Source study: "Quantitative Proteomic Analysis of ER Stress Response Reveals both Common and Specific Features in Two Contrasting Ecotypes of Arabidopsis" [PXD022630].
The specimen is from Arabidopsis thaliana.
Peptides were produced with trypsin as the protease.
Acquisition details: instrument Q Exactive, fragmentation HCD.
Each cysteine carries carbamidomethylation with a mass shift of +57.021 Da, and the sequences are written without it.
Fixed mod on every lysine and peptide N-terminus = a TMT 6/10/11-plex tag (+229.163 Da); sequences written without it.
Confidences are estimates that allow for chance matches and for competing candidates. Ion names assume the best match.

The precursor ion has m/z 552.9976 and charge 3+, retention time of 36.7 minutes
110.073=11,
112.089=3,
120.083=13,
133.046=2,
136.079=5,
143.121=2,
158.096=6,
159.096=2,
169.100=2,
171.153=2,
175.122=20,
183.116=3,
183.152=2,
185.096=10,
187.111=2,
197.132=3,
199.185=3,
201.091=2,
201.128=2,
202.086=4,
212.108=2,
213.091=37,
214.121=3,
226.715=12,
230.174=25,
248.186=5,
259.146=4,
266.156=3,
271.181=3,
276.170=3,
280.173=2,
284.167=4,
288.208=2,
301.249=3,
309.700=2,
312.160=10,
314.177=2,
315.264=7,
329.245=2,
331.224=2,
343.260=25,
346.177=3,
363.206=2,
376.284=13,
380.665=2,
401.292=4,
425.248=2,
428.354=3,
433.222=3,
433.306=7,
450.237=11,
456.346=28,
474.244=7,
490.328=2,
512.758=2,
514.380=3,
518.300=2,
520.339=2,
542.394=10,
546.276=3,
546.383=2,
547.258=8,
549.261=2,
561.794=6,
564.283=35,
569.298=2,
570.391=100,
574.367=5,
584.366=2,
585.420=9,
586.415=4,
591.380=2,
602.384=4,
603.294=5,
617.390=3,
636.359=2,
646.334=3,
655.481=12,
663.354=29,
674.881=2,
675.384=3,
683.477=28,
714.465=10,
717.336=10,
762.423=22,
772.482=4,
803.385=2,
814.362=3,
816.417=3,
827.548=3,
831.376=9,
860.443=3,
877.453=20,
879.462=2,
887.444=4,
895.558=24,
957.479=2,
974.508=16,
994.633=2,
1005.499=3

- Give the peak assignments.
  175.12 y1 +R, 276.17 y2 +T, 363.21 y3 +S, 450.24 y4 +S, 564.28 y5 +N, 663.35 y6 +V, 762.42 y7 +V, 877.45 y8 +D, 974.51 y9 +P, 343.26 b1 +L, 456.35 b2 +L, 570.39 b3 +N, 683.48 b4 +L, 895.56 b6 +PD, 994.63 b7 +V, 158.10 y1-NH3, 259.15 y2-NH3, 346.18 y3-NH3, 546.28 y5-H2O, 547.26 y5-NH3, 957.48 y9-NH3, 315.26 a1, 428.35 a2, 542.39 a3, 655.48 a4, 185.10 PD-CO internal, 202.09 NS internal, 213.09 PD internal, 214.12 VN internal, 312.16 PDV internal, 314.18 DVV internal, 425.25 LPDV internal, 112.09 immonium R-NH3, 230.17 whole tag

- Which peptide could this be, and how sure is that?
    LLNLPDVVNSSTR, 99%